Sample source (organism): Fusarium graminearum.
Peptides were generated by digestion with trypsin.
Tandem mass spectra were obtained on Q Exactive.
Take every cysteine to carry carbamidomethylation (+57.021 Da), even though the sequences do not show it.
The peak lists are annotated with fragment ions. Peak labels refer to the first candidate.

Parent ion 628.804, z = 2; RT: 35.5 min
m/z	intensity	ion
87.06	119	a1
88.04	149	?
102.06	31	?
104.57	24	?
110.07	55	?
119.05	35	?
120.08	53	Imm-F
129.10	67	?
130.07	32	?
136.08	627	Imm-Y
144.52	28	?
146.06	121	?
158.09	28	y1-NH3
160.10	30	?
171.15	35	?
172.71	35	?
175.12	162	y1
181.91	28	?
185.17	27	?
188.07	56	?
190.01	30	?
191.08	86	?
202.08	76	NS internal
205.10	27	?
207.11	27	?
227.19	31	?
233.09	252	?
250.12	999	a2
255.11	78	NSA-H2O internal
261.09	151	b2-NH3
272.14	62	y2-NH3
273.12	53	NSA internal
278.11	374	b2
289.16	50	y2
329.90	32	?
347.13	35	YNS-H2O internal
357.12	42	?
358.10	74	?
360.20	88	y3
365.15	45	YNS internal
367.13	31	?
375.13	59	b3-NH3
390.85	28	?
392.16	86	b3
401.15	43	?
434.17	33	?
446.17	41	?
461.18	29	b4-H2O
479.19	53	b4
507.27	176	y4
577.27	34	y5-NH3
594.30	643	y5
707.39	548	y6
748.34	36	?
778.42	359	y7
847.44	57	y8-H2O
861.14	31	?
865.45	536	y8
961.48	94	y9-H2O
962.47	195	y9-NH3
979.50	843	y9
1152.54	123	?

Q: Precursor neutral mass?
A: Evaluating 2 × (m/z − 1.00728) gives 1255.593 Da.

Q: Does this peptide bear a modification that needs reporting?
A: The answer is no.

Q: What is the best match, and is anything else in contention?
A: NYNSALSFANR
Posterior probability: 0.99
Other possibilities: -